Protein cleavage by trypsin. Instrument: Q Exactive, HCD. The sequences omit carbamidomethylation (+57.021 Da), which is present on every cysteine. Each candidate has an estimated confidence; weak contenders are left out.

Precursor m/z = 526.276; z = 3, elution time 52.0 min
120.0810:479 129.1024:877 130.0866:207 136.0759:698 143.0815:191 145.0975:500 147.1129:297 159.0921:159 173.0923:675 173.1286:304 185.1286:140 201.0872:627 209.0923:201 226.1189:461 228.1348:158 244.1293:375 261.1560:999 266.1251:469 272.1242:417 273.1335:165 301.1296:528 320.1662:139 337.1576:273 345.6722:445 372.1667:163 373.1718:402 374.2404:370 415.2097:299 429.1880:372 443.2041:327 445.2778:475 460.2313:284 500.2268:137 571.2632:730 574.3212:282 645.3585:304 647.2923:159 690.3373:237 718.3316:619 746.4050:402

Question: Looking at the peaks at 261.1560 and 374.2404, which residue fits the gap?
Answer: They sit 113.0844 apart, and that matches leucine or isoleucine (L/I) (residue mass 113.0841).

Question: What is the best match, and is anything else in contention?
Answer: AAYHQFITAEALNK
Certainty: confident, 99%

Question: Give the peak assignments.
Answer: y1 at 147.1129, y2 at 261.1560, y3 at 374.2404, y4 at 445.2778, y5 at 574.3212, y6 at 645.3585, y7 at 746.4050, b2 at 143.0815, b4 at 443.2041, b5 at 571.2632, b6 at 718.3316, y1-H2O at 129.1024, y1-NH3 at 130.0866, y2-NH3 at 244.1293, a4 at 415.2097, a6 at 690.3373, int. TA-CO at 145.0975, int. TA at 173.0923, int. AL at 185.1286, int. AE at 201.0872, int. LN at 228.1348, int. HQ at 266.1251, int. AEA at 272.1242, int. YH-CO at 273.1335, int. YH at 301.1296, int. AYH at 372.1667, int. TAEA at 373.1718, int. YHQ at 429.1880, int. AYHQ at 500.2268, immonium F at 120.0810, immonium Y at 136.0759

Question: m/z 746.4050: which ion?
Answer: mz=746.4050; ion=y7; description=the last 7 residues (TAEALNK), charge 1+

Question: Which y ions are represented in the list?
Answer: y1, y2, y3, y4, y5, y6 and y7.

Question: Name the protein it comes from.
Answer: Conserved domain protein (TDE_2737, Q73J39), residues 210 to 223.

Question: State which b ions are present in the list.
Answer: b2, b4, b5 and b6.